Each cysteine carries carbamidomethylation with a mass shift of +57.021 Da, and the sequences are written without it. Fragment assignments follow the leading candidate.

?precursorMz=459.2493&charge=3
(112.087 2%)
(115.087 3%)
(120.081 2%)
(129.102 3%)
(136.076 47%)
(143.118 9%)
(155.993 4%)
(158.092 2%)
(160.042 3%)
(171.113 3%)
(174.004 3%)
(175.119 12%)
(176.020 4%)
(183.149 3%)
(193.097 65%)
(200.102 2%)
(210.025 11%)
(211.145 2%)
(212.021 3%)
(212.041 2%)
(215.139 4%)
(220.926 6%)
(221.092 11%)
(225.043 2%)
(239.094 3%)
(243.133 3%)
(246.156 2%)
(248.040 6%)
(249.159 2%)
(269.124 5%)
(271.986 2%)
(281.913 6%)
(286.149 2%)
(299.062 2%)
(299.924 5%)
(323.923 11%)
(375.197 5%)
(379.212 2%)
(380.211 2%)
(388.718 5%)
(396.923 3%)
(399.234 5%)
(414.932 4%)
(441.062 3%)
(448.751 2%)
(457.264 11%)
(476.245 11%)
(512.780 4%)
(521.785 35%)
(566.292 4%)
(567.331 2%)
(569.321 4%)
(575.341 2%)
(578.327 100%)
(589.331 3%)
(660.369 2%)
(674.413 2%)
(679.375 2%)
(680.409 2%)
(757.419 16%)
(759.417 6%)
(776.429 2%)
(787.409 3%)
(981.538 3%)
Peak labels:
immonium R-NH3	112.087
immonium Y	136.076
y1-NH3	158.092
y1	175.119
a2	193.097
internal LT	215.139
b2	221.092
internal LE	243.133
y2-H2O	286.149
y3	375.197
y7^2+	379.212
internal LER	399.234
y8-NH3^2+	448.751
y8^2+	457.264
y4	476.245
y9-H2O^2+	512.780
y9^2+	521.785
y10-H2O^2+	569.321
y10^2+	578.327
y5	589.331
y6	660.369
y7	757.419
a7	759.417
b7	787.409
ID: GYLERPALTAER, 99%
Modifications: none; Monoisotopic mass: 1374.7256 Da; Precursor mass error: +0.4 ppm; Matched intensity: 71%; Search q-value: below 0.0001

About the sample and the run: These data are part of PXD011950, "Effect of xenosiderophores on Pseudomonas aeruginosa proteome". Sample origin: Pseudomonas aeruginosa PAO1. Recorded for this sample: strain: PAO1; material: cell lysate; medium: iron-starvation medium. The peptides result from digestion with trypsin. Source instrument: Q Exactive.